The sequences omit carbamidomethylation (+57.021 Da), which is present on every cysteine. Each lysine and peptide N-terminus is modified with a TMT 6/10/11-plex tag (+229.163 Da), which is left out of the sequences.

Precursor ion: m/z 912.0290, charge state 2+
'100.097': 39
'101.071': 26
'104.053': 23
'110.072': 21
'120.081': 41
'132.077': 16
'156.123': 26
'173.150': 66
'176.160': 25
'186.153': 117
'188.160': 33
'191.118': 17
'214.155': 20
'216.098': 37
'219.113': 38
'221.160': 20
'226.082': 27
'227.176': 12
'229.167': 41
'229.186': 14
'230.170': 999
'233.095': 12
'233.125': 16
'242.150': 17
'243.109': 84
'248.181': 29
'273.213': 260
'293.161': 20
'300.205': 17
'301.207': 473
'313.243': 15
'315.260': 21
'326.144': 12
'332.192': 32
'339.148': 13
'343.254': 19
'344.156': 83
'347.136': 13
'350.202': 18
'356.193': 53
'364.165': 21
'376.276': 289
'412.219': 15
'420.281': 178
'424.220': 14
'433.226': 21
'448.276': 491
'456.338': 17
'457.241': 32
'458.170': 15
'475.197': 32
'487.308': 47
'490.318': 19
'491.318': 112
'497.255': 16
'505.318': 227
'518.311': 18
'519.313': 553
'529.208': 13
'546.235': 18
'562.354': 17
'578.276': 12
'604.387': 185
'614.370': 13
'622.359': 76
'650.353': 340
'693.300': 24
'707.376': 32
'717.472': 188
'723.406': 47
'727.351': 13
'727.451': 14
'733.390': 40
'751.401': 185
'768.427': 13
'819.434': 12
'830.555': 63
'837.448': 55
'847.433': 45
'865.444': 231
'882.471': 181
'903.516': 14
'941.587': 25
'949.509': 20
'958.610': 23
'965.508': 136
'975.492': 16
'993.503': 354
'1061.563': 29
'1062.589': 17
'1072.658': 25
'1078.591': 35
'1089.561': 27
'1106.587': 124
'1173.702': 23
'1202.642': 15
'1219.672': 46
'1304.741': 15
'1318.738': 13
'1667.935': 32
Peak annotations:
y1 +K	376.276
y2 +E	505.318
y3 +V	604.387
y4 +L	717.472
y5 +I	830.555
y6 +Q	958.610
y7 +N	1072.658
y8 +T	1173.702
y9 +M	1304.741
b1 +A	301.207
b2 +F	448.276
b3 +A	519.313
b4 +M	650.353
b5 +T	751.401
b6 +N	865.444
b7 +Q	993.503
b8 +I	1106.587
b9 +L	1219.672
b10 +V	1318.738
y2-H2O	487.308
y6-NH3	941.587
b5-H2O	733.390
b6-H2O	847.433
b7-H2O	975.492
b8-NH3	1089.561
b9-NH3	1202.642
a1	273.213
a2	420.281
a3	491.318
a4	622.359
a5	723.406
a6	837.448
a7	965.508
a8	1078.591
parent-NH3++	903.516
int(FA-CO)	191.118
int(QI-CO)	214.155
int(TN)	216.098
int(FA)	219.113
int(IL)	227.176
int(MT)	233.095
int(QI)	242.150
int(NQ)	243.109
int(TNQ-H2O)	326.144
int(TNQ)	344.156
int(MTN)	347.136
int(NQI)	356.193
int(TNQI)	457.241
int(MTNQ)	475.197
imm. Q	101.071
imm. M	104.053
imm. F	120.081
tag ion	230.170
Assignment: AFAMTNQILVEK (secure)
PTMs: only the fixed ones
Chemical formula: C77[13C]8H141N17[15N]2O22S
Share of listed intensity explained: 84%
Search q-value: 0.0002
Protein: Carbamoyl-phosphate synthase [ammonia], mitochondrial (CPS1, P31327)
Protein positions: 613-624
Organism: Homo sapiens
Precursor neutral mass: 1822.043 Da
Order taken from the database: none

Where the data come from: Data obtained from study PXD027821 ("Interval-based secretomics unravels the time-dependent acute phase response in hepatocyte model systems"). The analysed material came from Homo sapiens. Conditions of this sample: material: secretome (cell culture supernatant). The peptides come from proteins digested with trypsin. Mass spectrometer used: Q Exactive.